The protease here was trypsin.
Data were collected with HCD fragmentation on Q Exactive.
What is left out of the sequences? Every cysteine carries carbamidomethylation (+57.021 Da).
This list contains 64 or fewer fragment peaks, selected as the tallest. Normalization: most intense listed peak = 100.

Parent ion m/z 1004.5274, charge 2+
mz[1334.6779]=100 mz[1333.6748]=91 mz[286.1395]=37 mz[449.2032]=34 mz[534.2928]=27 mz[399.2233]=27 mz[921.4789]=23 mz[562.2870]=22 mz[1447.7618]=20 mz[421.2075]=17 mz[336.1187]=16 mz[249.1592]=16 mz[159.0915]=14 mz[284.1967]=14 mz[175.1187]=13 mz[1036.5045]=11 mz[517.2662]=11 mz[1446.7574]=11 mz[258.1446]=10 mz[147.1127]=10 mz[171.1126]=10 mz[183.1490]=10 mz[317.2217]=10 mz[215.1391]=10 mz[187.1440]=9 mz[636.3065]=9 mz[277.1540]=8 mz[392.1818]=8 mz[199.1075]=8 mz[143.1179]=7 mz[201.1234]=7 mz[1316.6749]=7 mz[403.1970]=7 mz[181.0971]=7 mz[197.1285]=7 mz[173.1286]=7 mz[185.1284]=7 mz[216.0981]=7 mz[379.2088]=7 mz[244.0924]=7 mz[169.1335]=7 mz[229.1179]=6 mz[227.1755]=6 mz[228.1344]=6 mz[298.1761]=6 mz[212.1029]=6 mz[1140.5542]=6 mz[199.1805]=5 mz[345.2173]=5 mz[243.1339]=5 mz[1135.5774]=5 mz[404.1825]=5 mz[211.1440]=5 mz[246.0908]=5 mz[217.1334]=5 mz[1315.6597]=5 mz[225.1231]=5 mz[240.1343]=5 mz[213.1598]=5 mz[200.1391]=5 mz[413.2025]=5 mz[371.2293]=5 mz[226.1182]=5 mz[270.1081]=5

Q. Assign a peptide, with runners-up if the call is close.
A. IYDGIIPTVDATIAGEFGR
How sure: confident

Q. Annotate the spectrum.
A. y1 at 175.1187, a2 at 249.1592, b2 at 277.1540, int(GII) at 284.1967, int(DGI) at 286.1395, int(PTV) at 298.1761, int(YDG) at 336.1187, y3 at 379.2088, b3 at 392.1818, int(DGII) at 399.2233, int(PTVD) at 413.2025, a4 at 421.2075, b4 at 449.2032, a5 at 534.2928, b5 at 562.2870, y6 at 636.3065, y9 at 921.4789, y10 at 1036.5045, y11 at 1135.5774, y13-H2O at 1315.6597, y13 at 1333.6748, y13 iso1 at 1334.6779, y14 at 1446.7574

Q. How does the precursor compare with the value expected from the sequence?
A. That is an error of +4.5 ppm, since the calculated m/z is 1004.5229.

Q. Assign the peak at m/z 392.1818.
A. The annotation at m/z 392.1818 is b3, which stands for the first 3 residues (IYD), charge 1+.